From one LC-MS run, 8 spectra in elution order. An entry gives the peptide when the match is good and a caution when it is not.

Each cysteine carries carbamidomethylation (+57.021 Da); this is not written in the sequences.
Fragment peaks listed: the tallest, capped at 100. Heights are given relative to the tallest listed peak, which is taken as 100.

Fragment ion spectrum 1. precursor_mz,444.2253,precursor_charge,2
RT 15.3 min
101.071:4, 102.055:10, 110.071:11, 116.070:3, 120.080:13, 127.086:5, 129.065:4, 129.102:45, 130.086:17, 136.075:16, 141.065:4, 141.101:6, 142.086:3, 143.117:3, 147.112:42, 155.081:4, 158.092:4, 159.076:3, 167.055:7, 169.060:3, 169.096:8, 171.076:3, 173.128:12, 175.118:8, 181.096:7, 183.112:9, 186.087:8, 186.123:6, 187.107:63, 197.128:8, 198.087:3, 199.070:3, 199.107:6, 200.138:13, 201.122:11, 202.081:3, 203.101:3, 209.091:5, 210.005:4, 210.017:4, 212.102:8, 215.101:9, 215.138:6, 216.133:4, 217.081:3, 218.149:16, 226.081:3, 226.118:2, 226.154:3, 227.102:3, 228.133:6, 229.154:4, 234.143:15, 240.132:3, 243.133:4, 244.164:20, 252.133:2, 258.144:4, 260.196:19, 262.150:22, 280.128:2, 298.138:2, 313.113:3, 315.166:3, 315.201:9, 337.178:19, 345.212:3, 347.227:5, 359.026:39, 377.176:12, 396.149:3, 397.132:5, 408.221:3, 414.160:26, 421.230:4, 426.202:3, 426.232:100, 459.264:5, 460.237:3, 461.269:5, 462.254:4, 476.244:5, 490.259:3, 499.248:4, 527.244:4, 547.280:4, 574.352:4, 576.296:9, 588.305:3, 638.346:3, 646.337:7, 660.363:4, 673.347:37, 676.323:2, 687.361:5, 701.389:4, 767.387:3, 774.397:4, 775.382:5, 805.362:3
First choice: DVPNSDIK
Confidence in the match: likely
Ion assignments:
  129.102 y1-H2O
  130.086 y1-NH3
  147.112 y1
  187.107 a2
  215.101 b2
  260.196 y2
  337.178 y6^2
  414.160 internal-PNSD
  462.254 y4
  527.244 internal-PNSDI
  576.296 y5
  673.347 y6

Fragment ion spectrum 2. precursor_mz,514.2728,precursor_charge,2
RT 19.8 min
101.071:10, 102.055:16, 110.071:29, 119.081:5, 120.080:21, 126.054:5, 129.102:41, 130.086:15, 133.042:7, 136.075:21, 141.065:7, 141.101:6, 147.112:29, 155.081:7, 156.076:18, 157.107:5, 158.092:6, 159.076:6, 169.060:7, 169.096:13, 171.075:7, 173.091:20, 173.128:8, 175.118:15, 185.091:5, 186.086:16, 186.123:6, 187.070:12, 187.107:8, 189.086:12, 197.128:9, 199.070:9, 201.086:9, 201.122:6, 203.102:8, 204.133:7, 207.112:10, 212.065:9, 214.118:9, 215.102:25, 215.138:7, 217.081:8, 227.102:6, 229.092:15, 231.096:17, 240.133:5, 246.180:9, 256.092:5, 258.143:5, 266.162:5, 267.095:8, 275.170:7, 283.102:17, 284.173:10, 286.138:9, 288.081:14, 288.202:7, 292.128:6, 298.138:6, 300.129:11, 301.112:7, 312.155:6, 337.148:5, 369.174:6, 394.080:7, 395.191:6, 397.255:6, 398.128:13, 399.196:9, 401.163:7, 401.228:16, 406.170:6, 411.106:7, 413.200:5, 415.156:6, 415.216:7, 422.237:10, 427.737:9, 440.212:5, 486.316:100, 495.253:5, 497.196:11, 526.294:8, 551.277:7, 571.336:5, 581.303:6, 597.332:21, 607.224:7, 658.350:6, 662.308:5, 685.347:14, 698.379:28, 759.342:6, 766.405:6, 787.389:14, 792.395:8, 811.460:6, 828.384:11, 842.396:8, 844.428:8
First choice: ESLTAELHK
Confidence in the match: confident
Theoretical neutral mass: 1026.5346 Da
Ion assignments:
  102.055 a1
  110.071 imm(H)
  129.102 y1-H2O
  130.086 y1-NH3
  147.112 y1
  189.086 a2
  199.070 b2-H2O
  217.081 b2
  266.162 y2-H2O
  284.173 y2
  312.155 b3-H2O
  397.255 y3
  413.200 b4-H2O
  526.294 y4
  597.332 y5
  698.379 y6
  811.460 y7

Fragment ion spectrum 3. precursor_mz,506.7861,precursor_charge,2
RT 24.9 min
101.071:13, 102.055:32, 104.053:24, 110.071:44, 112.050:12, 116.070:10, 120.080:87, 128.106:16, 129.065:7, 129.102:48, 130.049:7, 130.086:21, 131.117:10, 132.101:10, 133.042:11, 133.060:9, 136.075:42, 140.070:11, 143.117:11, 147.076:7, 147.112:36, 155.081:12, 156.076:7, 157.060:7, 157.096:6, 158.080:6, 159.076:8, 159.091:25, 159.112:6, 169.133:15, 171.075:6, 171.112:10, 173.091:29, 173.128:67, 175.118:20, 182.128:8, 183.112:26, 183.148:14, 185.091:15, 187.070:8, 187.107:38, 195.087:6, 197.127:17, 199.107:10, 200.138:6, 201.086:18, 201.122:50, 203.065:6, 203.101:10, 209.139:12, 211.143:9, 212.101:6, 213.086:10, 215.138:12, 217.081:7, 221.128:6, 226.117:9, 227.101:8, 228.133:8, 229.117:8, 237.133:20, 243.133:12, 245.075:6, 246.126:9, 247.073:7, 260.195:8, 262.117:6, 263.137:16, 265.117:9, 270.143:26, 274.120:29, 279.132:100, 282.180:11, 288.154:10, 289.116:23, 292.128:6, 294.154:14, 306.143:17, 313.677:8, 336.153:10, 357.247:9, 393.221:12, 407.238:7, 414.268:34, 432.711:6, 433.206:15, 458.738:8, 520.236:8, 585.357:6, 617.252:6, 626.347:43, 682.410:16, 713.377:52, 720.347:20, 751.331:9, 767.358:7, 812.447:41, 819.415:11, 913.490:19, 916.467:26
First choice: VTVSPDGPIK
Confidence in the match: confident
Theoretical neutral mass: 1011.5601 Da
Ion assignments:
  129.102 y1-H2O
  130.086 y1-NH3
  147.112 y1
  173.128 a2
  183.112 b2-H2O
  201.122 b2
  260.195 y2
  270.143 internal-TVS-H2O
  282.180 b3-H2O
  288.154 internal-TVS
  313.677 y6^2
  357.247 y3
  414.268 y4
  626.347 y6
  713.377 y7
  812.447 y8
  913.490 y9

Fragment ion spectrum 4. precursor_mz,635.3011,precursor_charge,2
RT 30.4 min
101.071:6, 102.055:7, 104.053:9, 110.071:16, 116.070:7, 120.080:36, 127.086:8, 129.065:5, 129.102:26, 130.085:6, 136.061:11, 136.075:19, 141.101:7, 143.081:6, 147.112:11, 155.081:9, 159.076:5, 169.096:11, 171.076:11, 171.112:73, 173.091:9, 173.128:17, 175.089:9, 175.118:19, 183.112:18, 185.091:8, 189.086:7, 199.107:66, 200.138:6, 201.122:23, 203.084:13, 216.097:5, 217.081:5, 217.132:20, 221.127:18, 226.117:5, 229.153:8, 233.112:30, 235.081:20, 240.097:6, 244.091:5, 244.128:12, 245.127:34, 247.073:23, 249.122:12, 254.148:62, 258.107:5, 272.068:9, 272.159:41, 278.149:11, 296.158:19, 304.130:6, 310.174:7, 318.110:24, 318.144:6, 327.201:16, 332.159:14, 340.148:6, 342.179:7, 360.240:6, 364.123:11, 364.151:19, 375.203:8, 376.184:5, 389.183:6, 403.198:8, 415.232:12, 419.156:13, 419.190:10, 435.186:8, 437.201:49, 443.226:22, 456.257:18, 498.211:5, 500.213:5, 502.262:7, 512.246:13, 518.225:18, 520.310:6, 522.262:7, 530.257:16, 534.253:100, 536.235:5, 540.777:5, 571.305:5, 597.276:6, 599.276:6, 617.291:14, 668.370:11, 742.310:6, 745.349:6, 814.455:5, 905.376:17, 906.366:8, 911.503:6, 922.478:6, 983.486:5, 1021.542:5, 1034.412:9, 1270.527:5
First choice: not identified

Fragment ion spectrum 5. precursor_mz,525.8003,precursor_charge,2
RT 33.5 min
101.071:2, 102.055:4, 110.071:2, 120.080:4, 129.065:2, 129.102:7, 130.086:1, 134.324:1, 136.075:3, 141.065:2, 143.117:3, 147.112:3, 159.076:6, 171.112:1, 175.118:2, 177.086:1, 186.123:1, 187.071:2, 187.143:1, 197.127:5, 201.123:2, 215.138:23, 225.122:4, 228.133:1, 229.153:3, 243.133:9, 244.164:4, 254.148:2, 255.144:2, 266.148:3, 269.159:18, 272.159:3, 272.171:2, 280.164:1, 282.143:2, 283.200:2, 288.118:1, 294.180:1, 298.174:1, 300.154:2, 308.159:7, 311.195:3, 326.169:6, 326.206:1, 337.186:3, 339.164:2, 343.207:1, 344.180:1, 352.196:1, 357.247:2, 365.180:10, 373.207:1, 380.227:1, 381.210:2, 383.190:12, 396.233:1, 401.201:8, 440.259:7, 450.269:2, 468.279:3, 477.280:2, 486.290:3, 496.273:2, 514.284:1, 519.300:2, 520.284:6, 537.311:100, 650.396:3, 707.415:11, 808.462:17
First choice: unidentified

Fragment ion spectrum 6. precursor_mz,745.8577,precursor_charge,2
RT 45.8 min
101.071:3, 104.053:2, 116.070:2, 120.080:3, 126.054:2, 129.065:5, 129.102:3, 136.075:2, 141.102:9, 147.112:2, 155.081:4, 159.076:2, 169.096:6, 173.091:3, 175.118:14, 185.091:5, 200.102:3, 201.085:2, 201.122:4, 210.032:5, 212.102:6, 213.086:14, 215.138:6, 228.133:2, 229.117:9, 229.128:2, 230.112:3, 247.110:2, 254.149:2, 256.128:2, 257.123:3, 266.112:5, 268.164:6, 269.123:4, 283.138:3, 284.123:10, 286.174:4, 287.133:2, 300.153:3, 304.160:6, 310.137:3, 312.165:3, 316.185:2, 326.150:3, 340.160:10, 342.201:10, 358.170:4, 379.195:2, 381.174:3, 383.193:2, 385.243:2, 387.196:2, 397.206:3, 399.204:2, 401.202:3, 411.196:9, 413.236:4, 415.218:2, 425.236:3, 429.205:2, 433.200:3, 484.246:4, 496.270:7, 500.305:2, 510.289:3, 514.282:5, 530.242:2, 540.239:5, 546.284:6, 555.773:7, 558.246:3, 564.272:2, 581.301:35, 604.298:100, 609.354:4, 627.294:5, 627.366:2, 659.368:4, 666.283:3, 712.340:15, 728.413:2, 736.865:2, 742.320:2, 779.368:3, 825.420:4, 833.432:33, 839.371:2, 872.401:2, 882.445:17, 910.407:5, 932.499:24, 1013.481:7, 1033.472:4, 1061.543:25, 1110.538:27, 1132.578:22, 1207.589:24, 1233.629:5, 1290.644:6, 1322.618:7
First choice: none found

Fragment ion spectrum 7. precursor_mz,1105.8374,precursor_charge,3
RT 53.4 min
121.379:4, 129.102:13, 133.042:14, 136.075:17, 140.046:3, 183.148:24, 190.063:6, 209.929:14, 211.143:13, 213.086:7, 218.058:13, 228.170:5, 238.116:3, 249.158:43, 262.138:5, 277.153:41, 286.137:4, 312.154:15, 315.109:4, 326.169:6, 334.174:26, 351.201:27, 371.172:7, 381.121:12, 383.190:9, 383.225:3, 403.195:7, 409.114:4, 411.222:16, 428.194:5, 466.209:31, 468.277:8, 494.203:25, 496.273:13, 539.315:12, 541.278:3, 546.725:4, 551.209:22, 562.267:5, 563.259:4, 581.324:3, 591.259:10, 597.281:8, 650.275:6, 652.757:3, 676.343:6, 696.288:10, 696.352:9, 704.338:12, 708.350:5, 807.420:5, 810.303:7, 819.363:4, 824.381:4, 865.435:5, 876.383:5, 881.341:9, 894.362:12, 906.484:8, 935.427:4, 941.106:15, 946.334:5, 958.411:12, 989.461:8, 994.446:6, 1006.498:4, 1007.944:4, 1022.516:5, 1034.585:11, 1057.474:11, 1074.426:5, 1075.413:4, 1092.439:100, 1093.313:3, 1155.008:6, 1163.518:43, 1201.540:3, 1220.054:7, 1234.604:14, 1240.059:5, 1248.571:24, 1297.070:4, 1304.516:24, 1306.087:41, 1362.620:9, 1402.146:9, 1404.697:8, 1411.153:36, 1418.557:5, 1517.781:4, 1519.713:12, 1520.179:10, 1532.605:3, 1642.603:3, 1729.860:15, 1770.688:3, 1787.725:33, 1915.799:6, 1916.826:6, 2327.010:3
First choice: no reliable match

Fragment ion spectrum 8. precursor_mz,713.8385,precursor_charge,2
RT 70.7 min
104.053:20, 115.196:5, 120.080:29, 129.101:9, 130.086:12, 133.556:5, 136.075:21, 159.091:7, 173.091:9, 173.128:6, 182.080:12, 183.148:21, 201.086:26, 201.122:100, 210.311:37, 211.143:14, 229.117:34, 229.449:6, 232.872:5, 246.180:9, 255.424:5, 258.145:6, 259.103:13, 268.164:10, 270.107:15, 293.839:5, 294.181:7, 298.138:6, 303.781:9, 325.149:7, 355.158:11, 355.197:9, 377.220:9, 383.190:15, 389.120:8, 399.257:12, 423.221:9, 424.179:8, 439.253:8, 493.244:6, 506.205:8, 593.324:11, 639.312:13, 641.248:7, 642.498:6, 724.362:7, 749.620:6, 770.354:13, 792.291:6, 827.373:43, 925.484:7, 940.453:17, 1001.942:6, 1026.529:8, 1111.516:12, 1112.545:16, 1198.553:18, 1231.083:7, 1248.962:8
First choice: unassigned

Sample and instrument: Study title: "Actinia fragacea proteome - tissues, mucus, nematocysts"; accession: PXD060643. Sample species: Actinia fragacea. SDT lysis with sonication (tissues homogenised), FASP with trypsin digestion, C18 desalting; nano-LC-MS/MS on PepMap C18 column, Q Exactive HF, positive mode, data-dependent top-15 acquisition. Sample conditions: extract: SDT buffer protein extract, trypsin digest. The proteins were cleaved with trypsin. MS/MS on Q Exactive HF, fragmentation by HCD.